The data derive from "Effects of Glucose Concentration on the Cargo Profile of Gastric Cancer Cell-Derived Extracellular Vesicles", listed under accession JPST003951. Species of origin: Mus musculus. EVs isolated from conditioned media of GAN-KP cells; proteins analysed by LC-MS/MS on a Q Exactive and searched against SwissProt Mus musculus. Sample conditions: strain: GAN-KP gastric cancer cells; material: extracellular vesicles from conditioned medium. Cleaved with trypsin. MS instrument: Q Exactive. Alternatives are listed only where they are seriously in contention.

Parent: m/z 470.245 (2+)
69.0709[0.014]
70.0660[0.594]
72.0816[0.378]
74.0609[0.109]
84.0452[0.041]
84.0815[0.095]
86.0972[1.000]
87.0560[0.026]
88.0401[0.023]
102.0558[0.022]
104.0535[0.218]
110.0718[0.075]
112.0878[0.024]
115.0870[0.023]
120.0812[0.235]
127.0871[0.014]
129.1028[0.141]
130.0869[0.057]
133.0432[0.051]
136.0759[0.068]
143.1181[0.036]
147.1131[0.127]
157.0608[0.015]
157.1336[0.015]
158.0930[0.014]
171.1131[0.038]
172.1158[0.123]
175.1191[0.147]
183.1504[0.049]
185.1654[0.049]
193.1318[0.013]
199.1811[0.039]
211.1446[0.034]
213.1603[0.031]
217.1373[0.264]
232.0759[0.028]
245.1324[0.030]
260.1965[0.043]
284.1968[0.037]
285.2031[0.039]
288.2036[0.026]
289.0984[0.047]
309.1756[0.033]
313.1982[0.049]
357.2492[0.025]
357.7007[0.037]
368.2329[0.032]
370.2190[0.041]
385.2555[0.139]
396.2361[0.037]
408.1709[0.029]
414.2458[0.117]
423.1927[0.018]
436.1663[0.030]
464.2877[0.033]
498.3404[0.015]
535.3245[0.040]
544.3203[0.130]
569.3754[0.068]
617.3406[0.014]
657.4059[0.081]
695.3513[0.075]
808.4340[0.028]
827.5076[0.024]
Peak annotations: y_1 +K = 147.1131, y_2 +L = 260.1965, y_4 +GF = 464.2877, y_5 +A = 535.3245, y_6 +C(+57.02) = 695.3513, y_7 +L = 808.4340, b_2 +ML = 245.1324, y_1-H2O = 129.1028, y_1-NH3 = 130.0869, a_2 = 217.1373, internal C(+57.02)AG = 289.0984, internal C(+57.02)AGF = 436.1663, Imm-K-NH3 = 84.0815, Imm-L/I = 86.0972, Imm-M = 104.0535, Imm-F = 120.0812, Imm-C(cam) = 133.0432
ID: MLC(+57.02)AGFLK
How sure: confident, 99%
Molecular formula: C42H70N10O10S2; Share of listed intensity explained: 45%; From protein: Transmembrane protease serine 11E (Tmprss11e, Q5S248); Protein positions: 356-363; Order not fixed by the main ion series: G5-F6